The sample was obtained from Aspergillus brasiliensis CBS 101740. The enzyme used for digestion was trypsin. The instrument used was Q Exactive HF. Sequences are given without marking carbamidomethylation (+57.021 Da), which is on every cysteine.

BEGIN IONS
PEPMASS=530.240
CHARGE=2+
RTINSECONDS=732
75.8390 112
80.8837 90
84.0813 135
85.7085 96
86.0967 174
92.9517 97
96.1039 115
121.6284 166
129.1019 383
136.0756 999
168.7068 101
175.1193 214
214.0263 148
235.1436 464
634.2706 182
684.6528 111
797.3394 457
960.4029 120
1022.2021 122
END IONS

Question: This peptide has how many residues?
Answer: Peptide length = 8 residues.

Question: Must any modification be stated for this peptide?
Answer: No.

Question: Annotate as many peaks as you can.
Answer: y(1) +R 175.12, y(5) 634.27, y(6) +Y 797.34, y(7) +Y 960.40, a(2) 235.14, imm(Y) 136.08

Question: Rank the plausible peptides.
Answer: VYYENESR 99%

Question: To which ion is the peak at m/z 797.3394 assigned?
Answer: The ion at m/z 797.3394 is y(6), corresponding to the last 6 residues (YENESR), charge 1+.

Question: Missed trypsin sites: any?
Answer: The peptide contains none.